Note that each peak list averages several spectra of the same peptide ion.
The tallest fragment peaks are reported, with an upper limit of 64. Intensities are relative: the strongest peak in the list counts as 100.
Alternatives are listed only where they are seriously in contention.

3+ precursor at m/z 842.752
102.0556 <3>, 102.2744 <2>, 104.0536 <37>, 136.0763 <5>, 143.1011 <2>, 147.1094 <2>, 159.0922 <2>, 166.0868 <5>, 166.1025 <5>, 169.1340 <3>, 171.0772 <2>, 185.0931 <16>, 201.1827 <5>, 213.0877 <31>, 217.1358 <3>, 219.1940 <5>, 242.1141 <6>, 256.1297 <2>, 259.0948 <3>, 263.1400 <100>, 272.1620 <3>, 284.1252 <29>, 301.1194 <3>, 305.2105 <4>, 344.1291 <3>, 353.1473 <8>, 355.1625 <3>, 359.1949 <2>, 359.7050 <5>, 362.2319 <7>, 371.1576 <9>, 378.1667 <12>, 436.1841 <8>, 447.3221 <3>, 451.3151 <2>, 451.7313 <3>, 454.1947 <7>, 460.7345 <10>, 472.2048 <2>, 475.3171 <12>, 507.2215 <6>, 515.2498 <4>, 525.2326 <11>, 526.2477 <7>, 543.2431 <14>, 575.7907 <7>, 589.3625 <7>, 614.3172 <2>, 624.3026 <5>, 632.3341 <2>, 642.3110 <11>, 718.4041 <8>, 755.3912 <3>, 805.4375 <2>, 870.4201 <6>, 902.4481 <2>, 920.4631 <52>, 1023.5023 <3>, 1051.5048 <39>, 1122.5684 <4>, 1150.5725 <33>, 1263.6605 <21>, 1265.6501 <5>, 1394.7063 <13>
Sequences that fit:
1. (itraq8)-GINESDMVLMPDASTAVIDPF - 0.50
2. (itraq8)-GINESDMVLMPADSTAVIDPF - 0.45
Marked peaks (top candidate): 102.06 [Imm-E], 104.05 [Imm-M], 166.09 [y1], 185.09 [int. PD-CO], 213.09 [int. PD], 263.14 [y2], 272.16 [int. TAV], 284.13 [int. PDA], 305.21 [whole tag], 344.13 [int. MPD], 359.19 [int. STAV], 362.23 [b1], 371.16 [int. PDAS], 378.17 [y3], 447.32 [a2], 472.20 [int. PDAST], 475.32 [b2], 543.24 [int. PDASTA], 589.36 [b3], 718.40 [b4], 805.44 [b5], 902.45 [b6-H2O], 920.46 [b6], 1023.50 [a7], 1051.50 [b7], 1122.57 [a8], 1150.57 [b8], 1263.66 [b9], 1394.71 [b10]

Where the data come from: Sample origin: Escherichia coli. Fragmentation by HCD.